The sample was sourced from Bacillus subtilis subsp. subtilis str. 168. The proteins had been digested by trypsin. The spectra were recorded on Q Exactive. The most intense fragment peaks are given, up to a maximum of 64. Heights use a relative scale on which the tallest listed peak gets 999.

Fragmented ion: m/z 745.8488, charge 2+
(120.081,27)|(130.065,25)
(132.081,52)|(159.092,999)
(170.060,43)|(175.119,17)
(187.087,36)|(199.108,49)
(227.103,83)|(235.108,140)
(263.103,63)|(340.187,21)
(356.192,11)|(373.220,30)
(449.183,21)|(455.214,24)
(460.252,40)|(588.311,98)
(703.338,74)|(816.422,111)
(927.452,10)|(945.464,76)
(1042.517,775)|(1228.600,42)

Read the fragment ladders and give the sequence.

For the precursor at m/z 745.8488 in charge state 2+, the neutral mass is 1489.683 Da.

y series from the C-terminal end, starting value H2O + H+ (19.018):
y1 175.119: +156.101 = R
y3 373.220: +198.101 = a gap that fits P + T (order open)
y4 460.252: +87.032 = S
y5 588.311: +128.059 = Q
y6 703.338: +115.027 = D
y7 816.422: +113.084 = L/I
y8 945.464: +129.042 = E
y9 1042.517: +97.053 = P
y10 1228.600: +186.083 = W
What remains between the final y ion and the whole peptide (MH+)? 262.09 = a gap that fits D + F, or M + M (order open)

In the b series, reading runs from the N-terminus and begins at a proton (1.007):
b2 263.103: +262.096 = a gap that fits D + F, or M + M (order open)
b3 449.183: +186.080 = W

What the steps support is <262.096>WPELDQS<198.101>R; they leave the rest open. I and L are not distinguished.

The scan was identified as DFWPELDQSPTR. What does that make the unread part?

The gap of 262.096 is DF, calculated 262.095.
The gap of 198.101 is PT, calculated 198.100.
Peptide mass: 1489.684 Da (calculated).

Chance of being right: 99%
What each peak is:
175.12	y1
373.22	y3
460.25	y4
588.31	y5
703.34	y6
816.42	y7
945.46	y8
1042.52	y9
1228.60	y10
263.10	b2
449.18	b3
356.19	y3-NH3
927.45	y8-H2O
235.11	a2
199.11	int. PT
227.10	int. PE
340.19	int. PEL
455.21	int. PELD
120.08	Imm-F
159.09	Imm-W